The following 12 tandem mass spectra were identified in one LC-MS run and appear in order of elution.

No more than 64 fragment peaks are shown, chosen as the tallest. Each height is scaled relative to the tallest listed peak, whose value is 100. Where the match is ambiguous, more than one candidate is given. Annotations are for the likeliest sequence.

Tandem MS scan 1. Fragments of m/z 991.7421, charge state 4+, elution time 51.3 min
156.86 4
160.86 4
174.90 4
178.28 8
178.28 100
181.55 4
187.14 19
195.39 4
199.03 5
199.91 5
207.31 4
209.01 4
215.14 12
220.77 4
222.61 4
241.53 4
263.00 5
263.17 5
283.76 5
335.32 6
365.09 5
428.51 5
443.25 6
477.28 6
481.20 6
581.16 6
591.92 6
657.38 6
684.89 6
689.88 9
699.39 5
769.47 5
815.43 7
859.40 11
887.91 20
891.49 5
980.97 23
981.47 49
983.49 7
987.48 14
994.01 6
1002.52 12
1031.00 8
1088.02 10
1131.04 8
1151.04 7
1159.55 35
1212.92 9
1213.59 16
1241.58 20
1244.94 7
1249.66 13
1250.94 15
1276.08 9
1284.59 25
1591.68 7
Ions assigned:
mz,ion
187.14,a2
215.14,b2
443.25,b4
477.28,y4
657.38,b6
689.88,b13-H2O²⁺
859.40,y14²⁺
887.91,y15²⁺
891.49,y8
980.97,y17²⁺
981.47,y17²⁺ isotope
987.48,parent-NH3⁴⁺
1002.52,b19²⁺
1131.04,y20²⁺
1151.04,y21-NH3²⁺
1159.55,y21²⁺
1212.92,y33³⁺
1276.08,y23-NH3²⁺
1284.59,y23²⁺
Best match: TLIDTLKPDQGTISYGSNVSVGYYDQEQAELTSSKR (confidence 0.90)
Mods: none; Intensity explained: 45%; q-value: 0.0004

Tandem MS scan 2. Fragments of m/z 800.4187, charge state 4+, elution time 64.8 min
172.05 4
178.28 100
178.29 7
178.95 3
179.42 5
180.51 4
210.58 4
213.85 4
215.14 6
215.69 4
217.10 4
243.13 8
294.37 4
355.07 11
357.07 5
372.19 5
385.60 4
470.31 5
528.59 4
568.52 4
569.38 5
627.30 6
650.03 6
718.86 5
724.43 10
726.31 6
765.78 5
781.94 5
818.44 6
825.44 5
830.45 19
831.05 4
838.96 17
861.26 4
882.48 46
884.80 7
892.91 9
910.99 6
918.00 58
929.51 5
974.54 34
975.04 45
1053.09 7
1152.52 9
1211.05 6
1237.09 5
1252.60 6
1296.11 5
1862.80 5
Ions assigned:
mz,ion
215.14,a2
243.13,b2
372.19,b3-H2O
650.03,y18³⁺
724.43,y13²⁺
781.94,y14²⁺
830.45,y15-NH3²⁺
838.96,y15²⁺
882.48,y16²⁺
918.00,y17²⁺
974.54,y18²⁺
975.04,y18²⁺ isotope
1152.52,b11
Best match: ELFASYPATDGVIASNDIQAAAVLHEALRR (confidence 0.90)
Mods: none; Intensity explained: 48%; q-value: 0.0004

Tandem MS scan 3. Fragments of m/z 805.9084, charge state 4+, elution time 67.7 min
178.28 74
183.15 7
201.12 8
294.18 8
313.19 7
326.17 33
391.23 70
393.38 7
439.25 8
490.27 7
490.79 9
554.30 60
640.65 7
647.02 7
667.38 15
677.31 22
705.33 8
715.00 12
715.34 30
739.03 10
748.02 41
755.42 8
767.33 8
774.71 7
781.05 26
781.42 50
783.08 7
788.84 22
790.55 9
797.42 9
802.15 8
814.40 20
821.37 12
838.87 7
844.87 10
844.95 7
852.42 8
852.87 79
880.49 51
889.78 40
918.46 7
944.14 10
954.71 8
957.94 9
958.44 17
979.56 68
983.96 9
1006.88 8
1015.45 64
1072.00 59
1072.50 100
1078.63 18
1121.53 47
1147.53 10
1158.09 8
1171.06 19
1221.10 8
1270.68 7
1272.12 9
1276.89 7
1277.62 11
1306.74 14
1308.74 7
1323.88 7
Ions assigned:
mz,ion
294.18,y2
313.19,int AQI
326.17,int PID
391.23,y3
439.25,int PIDL
490.27,int VNLY
554.30,y4
667.38,y5
677.31,b18³⁺
715.00,b19³⁺
715.34,b19³⁺ isotope
748.02,b20³⁺
781.05,b21³⁺
781.42,y6
788.84,b14²⁺
852.87,b15²⁺
880.49,y7
889.78,b24³⁺
944.14,b25³⁺
957.94,b17²⁺
958.44,b17²⁺ isotope
979.56,y8
1015.45,b18²⁺
1072.00,b19²⁺
1072.50,b19²⁺ isotope
1078.63,y9
1121.53,b20²⁺
1171.06,b21²⁺
1277.62,b23²⁺
1306.74,y11
Best match: GNEEHM(ox)AQINEHGIQPIDLVVVNLYPFK (confidence 0.90)
Mods: oxidation on M6; Intensity explained: 74%; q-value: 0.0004

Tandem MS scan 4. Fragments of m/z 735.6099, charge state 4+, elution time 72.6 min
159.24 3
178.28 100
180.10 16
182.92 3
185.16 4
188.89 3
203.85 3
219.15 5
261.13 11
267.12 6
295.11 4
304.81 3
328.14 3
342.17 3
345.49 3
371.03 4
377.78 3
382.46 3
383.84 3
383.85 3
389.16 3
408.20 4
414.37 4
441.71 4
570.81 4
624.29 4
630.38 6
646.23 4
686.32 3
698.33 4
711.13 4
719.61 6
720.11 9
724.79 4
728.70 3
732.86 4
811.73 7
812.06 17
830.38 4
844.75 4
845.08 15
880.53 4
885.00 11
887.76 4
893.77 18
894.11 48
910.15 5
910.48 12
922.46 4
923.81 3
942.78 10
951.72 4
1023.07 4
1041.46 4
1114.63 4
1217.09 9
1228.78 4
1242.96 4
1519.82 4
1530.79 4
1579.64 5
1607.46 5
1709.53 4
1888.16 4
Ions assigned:
mz,ion
261.13,b2
408.20,b3
570.81,y9²⁺
630.38,y5
719.61,parent-CH4SO⁴⁺
732.86,b12²⁺
811.73,y20³⁺
812.06,y20³⁺ isotope
844.75,y21³⁺
880.53,y7
893.77,y22³⁺
894.11,y22³⁺ isotope
942.78,y23³⁺
1217.09,y20²⁺
Best match: IM(ox)FVTDEEVDRLYGDEMLHLLQEK (confidence 0.90)
Mods: oxidation on M2; Intensity explained: 32%; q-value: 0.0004

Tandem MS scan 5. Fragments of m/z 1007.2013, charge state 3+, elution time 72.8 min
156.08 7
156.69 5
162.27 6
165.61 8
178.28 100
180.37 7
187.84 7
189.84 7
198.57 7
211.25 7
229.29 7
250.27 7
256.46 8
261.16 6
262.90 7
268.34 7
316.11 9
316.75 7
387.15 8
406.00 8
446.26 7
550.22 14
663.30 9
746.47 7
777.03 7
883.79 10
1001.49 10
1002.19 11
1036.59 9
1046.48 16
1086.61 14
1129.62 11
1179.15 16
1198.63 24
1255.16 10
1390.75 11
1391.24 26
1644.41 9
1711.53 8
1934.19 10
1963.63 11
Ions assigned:
mz,ion
316.11,b3
387.15,b4
446.26,y4
550.22,b5
663.30,b6
1036.59,y19²⁺
1086.61,y10
1129.62,y21²⁺
1179.15,y22²⁺
Best match: ADEAYLVGEGKKPIDAYLDIEGIIDIAK (confidence 0.90)
Mods: none; Intensity explained: 20%; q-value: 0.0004

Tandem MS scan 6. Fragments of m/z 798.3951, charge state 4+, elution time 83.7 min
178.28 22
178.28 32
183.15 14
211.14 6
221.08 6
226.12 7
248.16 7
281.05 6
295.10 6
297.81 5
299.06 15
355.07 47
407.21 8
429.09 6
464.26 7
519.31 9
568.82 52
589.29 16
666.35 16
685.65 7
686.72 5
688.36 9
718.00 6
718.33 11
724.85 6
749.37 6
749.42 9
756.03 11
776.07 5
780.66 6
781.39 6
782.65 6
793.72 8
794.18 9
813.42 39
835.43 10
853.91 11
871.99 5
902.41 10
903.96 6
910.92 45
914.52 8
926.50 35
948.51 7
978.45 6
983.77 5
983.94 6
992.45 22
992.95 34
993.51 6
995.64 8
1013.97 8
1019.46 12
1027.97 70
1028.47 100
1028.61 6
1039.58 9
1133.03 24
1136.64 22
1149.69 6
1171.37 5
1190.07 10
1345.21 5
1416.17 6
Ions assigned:
mz,ion
183.15,int PI-CO
211.14,int PI
248.16,y2
407.21,y7²⁺
519.31,y5
568.82,y10²⁺
666.35,y6
685.65,b16³⁺
718.00,b17³⁺
718.33,b17³⁺ isotope
749.42,y7-CH4SO
813.42,y7
910.92,b14²⁺
926.50,y8
983.94,b15-NH3²⁺
992.45,b15²⁺
992.95,b15²⁺ isotope
1019.46,b16-NH3²⁺
1027.97,b16²⁺
1028.47,b16²⁺ isotope
1039.58,y9
1133.03,b18²⁺
1136.64,y10
Best match: EFEENIRDHFQFLDYAPILFM(ox)SALTK (confidence 0.90)
Mods: oxidation on M21; Intensity explained: 59%; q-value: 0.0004

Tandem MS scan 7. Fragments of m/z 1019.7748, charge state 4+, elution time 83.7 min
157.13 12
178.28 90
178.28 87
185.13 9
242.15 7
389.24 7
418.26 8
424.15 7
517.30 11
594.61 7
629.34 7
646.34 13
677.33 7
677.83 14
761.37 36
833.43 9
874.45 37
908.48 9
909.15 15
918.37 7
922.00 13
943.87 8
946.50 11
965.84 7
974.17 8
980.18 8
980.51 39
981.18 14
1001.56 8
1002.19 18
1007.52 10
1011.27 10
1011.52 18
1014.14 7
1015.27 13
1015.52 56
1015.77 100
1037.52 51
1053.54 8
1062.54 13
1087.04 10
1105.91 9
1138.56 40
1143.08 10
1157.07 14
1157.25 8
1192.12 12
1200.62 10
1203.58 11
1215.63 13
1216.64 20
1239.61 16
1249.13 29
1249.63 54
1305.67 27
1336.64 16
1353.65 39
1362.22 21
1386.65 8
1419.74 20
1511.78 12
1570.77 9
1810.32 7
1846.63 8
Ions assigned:
mz,ion
157.13,a2
185.13,b2
242.15,int GAL
389.24,y3
517.30,y5
646.34,y6
677.33,y12²⁺
761.37,y7
874.45,y8
908.48,b24³⁺
946.50,b25³⁺
980.18,b26³⁺
1015.27,parent-H2O⁴⁺
1015.52,parent-NH3⁴⁺
1015.77,parent-NH3⁴⁺ isotope
1037.52,y9
1105.91,b29³⁺
1138.56,y10
1215.63,b11
1239.61,y11
1249.13,b22²⁺
1249.63,b22²⁺ isotope
1305.67,b23²⁺
1353.65,y12
1362.22,b24²⁺
1511.78,b27-NH3²⁺
1570.77,b14
Best match: AIAAYTPREELPEEWKLDGLVDLINTTYLDEGALEK (confidence 0.90)
Mods: none; Intensity explained: 53%; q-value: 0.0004

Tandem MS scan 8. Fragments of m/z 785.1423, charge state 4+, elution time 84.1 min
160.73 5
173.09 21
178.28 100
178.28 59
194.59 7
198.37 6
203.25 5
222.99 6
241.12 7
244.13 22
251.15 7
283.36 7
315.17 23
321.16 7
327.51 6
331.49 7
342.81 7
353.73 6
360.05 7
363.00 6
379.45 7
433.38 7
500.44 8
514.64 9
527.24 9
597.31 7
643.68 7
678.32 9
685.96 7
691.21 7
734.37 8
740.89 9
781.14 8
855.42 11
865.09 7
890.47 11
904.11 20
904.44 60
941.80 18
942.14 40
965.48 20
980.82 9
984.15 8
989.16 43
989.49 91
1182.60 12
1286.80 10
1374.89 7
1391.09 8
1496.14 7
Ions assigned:
mz,ion
173.09,b2
244.13,b3
315.17,b4
321.16,y2
527.24,int HNFQ
597.31,y4
734.37,y5
740.89,y12²⁺
904.11,y22³⁺
904.44,y22³⁺ isotope
941.80,y23³⁺
942.14,y23³⁺ isotope
965.48,y24³⁺
989.16,y25³⁺
989.49,y25³⁺ isotope
1182.60,y9
Best match: TAAAIFEEHNFQQAVQAVFSLTHIYC[+71.0371]K (confidence 0.90)

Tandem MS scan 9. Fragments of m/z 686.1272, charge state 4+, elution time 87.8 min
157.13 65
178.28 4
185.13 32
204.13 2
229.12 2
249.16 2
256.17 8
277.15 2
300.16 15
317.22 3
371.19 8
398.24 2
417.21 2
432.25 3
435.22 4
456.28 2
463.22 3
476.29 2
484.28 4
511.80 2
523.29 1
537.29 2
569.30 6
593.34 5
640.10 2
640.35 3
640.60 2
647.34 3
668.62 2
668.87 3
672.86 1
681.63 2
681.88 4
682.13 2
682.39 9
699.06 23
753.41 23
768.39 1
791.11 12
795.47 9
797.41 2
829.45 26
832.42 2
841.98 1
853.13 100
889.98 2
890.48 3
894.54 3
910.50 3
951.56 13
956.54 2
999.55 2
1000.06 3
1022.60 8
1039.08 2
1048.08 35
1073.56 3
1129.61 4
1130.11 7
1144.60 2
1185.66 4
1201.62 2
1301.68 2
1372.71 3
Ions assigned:
mz,ion
157.13,a2
185.13,b2
204.13,y2
229.12,int DL
249.16,int LY-CO
256.17,b3
277.15,int LY
300.16,int IAD
317.22,y3
371.19,b4
398.24,y7²⁺
432.25,y4
456.28,a5
463.22,int ADLY
476.29,y9²⁺
484.28,b5
511.80,y10²⁺
569.30,y5
593.34,y11²⁺
640.10,y23⁴⁺
640.35,y23⁴⁺ isotope
640.60,y23⁴⁺ 2nd isotope
647.34,b6
681.63,parent-H2O⁴⁺
681.88,parent-NH3⁴⁺
682.13,parent-NH3⁴⁺ isotope
682.39,y6
699.06,y19³⁺
753.41,y20³⁺
791.11,y21³⁺
795.47,y7
829.45,y22³⁺
841.98,y15²⁺
853.13,y23³⁺
894.54,y8
951.56,y9
999.55,y18²⁺
1000.06,y18²⁺ isotope
1022.60,y10
1039.08,y19-H2O²⁺
1048.08,y19²⁺
1129.61,y20²⁺
1130.11,y20²⁺ isotope
1185.66,y11
Best match: AIADLYPSLDRDLLYAGVILHDLGK (confidence 0.99)
Mods: none; Intensity explained: 91%; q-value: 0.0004

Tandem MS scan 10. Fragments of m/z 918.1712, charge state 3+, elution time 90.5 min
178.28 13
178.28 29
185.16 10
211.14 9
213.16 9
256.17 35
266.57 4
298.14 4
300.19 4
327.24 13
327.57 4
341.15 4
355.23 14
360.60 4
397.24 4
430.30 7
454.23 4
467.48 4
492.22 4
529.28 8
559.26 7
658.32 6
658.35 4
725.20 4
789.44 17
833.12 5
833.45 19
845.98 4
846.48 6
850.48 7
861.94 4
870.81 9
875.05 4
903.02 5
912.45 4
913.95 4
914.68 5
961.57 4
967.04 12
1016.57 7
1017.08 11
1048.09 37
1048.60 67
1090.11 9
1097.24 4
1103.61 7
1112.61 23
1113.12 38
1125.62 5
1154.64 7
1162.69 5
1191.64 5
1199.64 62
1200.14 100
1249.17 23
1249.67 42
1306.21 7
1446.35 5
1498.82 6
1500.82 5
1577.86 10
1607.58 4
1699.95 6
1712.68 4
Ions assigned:
mz,ion
256.17,b3
300.19,y3-NH3
327.24,a4
355.23,b4
397.24,int PSLV
430.30,y4
529.28,b5
658.32,b6
833.12,y23³⁺
870.81,y24³⁺
961.57,y9
1048.09,y20²⁺
1048.60,y10
1103.61,y21-H2O²⁺
1112.61,y21²⁺
1113.12,y21²⁺ isotope
1199.64,y22²⁺
1200.14,y22²⁺ isotope
1249.17,y23²⁺
1249.67,y23²⁺ isotope
1498.82,y14
Best match: AAIVC[+71.0371]EPSLVSLAHELSFGDLVLLGK (confidence 0.90)

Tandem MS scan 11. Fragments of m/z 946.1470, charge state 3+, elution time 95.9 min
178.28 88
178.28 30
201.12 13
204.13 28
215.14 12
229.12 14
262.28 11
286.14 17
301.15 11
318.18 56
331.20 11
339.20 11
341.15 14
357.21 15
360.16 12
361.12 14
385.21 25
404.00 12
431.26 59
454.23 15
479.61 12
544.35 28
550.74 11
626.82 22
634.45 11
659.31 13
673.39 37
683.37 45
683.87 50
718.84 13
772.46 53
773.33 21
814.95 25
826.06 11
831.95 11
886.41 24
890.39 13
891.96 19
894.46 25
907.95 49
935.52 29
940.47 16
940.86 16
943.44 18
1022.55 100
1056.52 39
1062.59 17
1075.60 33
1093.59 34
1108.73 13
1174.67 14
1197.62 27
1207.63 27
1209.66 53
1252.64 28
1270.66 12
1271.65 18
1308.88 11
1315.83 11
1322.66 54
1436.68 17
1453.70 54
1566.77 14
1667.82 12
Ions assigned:
mz,ion
201.12,a2
204.13,y2
215.14,int IT
229.12,b2
286.14,b3
301.15,y3-NH3
318.18,y3
357.21,a4
360.16,int IMD
361.12,int MDN
385.21,b4
431.26,y4
454.23,b5-H2O
544.35,y5
673.39,y6
718.84,y13-NH3²⁺
772.46,y7
773.33,b8
886.41,b9
935.52,y8
940.47,parent-NH3³⁺
943.44,b10
1022.55,y9
1056.52,b11
1093.59,y10
1207.63,y11
1252.64,b13-H2O
1270.66,b13
1271.65,b13 isotope
1322.66,y12
1436.68,y13-NH3
1453.70,y13
1566.77,y14
1667.82,y15
Best match: IDGVSADDIGIITIMDNASYVEILNGK (confidence 0.99)
Mods: none; Intensity explained: 58%; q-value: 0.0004

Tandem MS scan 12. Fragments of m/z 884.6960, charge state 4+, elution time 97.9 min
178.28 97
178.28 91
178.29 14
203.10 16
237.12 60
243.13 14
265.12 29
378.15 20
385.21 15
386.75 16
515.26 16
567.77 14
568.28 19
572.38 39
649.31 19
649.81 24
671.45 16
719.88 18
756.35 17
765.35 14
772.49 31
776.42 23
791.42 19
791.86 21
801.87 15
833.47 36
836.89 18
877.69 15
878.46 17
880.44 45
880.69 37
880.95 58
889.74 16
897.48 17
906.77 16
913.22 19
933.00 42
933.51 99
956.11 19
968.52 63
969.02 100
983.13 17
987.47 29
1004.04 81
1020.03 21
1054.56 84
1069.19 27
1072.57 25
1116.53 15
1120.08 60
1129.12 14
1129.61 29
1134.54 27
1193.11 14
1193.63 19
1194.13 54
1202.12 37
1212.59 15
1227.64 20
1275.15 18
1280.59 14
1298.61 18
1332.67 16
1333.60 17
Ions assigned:
mz,ion
203.10,b2
385.21,b4-H2O
386.75,y8²⁺
572.38,y6
671.45,y7
719.88,y14²⁺
772.49,y8
776.42,y15²⁺
880.44,parent-NH3⁴⁺
880.69,parent-NH3⁴⁺ isotope
880.95,parent-NH3⁴⁺ 2nd isotope
897.48,y17²⁺
933.00,y18²⁺
968.52,y19²⁺
969.02,y19²⁺ isotope
987.47,b9
1004.04,y20²⁺
1054.56,y21²⁺
1116.53,b10-H2O
1120.08,y22²⁺
1134.54,b10
1193.11,y23-NH3²⁺
1275.15,y24²⁺
1280.59,b11-NH3
Best match: TTISENNLNFYMTAAAELLEDHDAVTVVAAAIK (confidence 0.90)
Mods: none; Intensity explained: 45%; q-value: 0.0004

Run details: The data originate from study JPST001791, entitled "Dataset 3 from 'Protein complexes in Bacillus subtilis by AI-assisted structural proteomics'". Species sampled: Bacillus subtilis subsp. subtilis str. 168. Cells crosslinked in suspension with DSSO, lysed; soluble proteome fractionated by protein SEC into pools; tryptic digestion; crosslinked peptides enriched by SCX and separated by peptide SEC; Orbitrap Fusion Lumos or Q Exactive HF LC-MS/MS. Proteins were proteolysed with trypsin. For these measurements the instrument was Orbitrap Fusion Lumos.